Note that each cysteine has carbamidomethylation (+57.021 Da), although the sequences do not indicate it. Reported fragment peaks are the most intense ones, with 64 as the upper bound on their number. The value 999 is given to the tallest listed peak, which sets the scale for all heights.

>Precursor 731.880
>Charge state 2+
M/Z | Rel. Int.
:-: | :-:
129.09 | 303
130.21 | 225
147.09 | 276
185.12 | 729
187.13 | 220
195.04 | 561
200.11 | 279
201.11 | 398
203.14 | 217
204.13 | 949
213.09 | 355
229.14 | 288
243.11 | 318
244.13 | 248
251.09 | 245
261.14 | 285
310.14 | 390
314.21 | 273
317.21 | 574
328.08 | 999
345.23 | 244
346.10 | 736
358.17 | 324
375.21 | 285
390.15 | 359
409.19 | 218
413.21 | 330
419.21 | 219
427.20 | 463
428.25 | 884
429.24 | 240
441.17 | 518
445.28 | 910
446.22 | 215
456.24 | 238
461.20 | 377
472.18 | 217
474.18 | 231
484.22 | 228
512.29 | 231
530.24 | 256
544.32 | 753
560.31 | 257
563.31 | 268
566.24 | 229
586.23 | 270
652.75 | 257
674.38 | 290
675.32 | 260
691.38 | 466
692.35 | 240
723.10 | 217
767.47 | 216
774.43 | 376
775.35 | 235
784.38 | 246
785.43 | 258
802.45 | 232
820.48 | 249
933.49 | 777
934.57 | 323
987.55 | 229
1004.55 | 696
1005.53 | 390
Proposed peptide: ETDLANQFVQIGK
How sure: 99%
Runners-up: none found
Explained intensity: 50% | Backbone bonds with an ion: 9 of 12 | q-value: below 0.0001 | Observed mass: 1461.745 Da
Annotation: 147.09 y1, 204.13 y2, 317.21 y3, 445.28 y4, 544.32 y5, 691.38 y6, 933.49 y8, 1004.55 y9, 346.10 b3, 530.24 b5, 129.09 y1-H2O, 187.13 y2-NH3, 427.20 y4-H2O, 674.38 y6-NH3, 802.45 y7-NH3, 987.55 y9-NH3, 213.09 b2-H2O, 328.08 b3-H2O, 441.17 b4-H2O, 512.29 b5-H2O, 203.14 a2, 723.10 parent-H2O 2+, 446.22 y4 13C, 692.35 y6 13C, 934.57 y8 13C, 1005.53 y9 13C

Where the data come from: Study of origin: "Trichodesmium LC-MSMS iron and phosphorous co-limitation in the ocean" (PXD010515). This one is from Trichodesmium erythraeum IMS101. Experimental condition: strain: IMS101. Proteins were proteolysed with trypsin. For these measurements the instrument was Orbitrap Fusion. Fragment m/z values are accurate only to about 0.5.